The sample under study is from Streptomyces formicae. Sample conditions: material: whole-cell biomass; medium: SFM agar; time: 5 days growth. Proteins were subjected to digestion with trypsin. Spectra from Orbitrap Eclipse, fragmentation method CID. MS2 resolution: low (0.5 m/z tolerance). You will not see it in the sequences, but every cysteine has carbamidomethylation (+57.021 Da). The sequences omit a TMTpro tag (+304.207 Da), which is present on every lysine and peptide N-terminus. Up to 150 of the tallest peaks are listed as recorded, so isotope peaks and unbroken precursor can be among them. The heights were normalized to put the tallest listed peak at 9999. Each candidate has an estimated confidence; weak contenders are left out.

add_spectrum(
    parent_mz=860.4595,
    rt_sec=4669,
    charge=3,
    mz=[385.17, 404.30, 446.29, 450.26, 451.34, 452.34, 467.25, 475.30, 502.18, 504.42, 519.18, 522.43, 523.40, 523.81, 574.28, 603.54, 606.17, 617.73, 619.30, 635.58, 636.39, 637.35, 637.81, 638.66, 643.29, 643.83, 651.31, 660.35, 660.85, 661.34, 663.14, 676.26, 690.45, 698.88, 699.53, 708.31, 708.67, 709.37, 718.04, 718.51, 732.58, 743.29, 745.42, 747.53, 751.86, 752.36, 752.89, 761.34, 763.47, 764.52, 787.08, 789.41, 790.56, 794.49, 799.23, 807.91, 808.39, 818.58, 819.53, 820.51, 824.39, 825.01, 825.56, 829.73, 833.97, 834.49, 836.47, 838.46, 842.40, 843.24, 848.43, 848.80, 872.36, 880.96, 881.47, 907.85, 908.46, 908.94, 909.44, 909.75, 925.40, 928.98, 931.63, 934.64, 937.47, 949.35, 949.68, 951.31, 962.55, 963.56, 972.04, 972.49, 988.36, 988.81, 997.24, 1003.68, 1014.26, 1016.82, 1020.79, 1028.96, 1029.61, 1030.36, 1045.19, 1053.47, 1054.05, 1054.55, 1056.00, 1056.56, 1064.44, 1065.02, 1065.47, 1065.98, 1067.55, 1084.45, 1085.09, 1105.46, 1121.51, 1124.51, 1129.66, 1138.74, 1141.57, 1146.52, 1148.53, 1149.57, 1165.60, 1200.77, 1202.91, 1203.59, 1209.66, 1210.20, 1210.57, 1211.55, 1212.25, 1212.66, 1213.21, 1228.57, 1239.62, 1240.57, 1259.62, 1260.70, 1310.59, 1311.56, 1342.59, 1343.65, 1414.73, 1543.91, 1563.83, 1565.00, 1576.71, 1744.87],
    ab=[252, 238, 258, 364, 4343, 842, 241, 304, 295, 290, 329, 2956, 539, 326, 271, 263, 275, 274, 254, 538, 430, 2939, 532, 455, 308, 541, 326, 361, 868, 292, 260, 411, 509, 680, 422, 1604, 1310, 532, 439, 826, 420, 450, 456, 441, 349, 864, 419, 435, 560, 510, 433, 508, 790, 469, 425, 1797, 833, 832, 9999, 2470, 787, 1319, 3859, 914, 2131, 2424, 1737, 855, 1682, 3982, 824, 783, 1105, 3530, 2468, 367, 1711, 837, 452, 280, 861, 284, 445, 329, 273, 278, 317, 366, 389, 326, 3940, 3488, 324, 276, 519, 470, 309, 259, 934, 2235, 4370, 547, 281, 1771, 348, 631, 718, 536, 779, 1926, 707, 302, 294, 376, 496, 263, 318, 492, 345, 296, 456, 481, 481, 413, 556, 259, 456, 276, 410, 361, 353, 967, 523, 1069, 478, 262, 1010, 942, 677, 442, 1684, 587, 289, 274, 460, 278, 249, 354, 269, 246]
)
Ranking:
#1 DANLTPPQSWSELQADAK [99%]
Modifications: only the fixed ones | Molecular formula: C101[13C]14H181N25[15N]4O37 | Calculated mass: 2578.3524 Da | Bonds covered: 11 of 17 | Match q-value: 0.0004 | Protein match: Putative secreted solute-binding protein (KY5_3679c, A0A291QB37) | Protein positions: 165-182 | Neutral mass: 2578.357 Da | Order not fixed by the main ion series: D1-L4, P6-Q8, S11-E12
Labelled peaks:
- b5, 819.53
- b16^2, 1029.61
- y1, 451.34
- b15^2, 972.04
- y13^2, 880.96
- y2, 522.43
- y3, 637.35
- b5 M+1, 820.51
- b17^2, 1065.02
- y5, 836.47
- y4, 708.31
- b16-18^2, 1020.79
- y1 M+1, 452.34
- y5-18, 818.58
- b4, 718.51
- y8, 1165.60
- y2 M+1, 523.40
- b10, 1414.73
- b8, 1141.57
- y6, 949.68
- b9, 1228.57